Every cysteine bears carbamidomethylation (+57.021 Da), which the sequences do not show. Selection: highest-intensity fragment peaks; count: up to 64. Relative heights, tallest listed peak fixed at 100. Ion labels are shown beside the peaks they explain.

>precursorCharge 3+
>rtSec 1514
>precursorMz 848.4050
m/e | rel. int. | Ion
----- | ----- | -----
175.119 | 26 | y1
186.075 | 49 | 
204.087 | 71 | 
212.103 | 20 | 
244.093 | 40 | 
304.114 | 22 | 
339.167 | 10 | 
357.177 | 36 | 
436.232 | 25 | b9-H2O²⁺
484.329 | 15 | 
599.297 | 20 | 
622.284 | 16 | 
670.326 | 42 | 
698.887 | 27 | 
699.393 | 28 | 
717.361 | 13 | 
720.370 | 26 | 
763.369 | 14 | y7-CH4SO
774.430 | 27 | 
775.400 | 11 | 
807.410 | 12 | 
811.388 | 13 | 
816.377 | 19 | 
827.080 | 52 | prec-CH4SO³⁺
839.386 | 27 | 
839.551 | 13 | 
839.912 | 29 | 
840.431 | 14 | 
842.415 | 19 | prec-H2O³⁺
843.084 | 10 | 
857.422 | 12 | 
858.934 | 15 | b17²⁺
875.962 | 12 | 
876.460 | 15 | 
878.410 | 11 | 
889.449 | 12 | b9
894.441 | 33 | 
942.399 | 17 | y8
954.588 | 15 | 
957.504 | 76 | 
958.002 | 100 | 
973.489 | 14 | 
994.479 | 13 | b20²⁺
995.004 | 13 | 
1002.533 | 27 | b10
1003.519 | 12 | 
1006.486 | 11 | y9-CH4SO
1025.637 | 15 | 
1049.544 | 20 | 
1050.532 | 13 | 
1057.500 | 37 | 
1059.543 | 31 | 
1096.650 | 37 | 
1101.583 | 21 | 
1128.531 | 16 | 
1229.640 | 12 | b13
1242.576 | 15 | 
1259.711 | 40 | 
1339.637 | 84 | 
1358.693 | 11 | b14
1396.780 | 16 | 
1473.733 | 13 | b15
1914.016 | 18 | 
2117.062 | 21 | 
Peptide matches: {"GTGVRPYTGLVGAEDKDGVDM(ox)AYR": 0.90}
Modifications: oxidation on M21; Molecular formula: C108H171N31O38S; Calculated mass: 2542.2122 Da; Precursor mass error: -7.5 ppm; Backbone bonds with an ion: 9 of 23; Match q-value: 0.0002; Measured neutral mass: 2542.193 Da

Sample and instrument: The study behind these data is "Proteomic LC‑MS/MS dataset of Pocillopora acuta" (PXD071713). Sample from Pocillopora acuta. Recorded for this sample: material: whole larvae (pool of 10); time: planula larva. Proteolysis was carried out with trypsin. How were the spectra acquired? On Q Exactive HF, using HCD.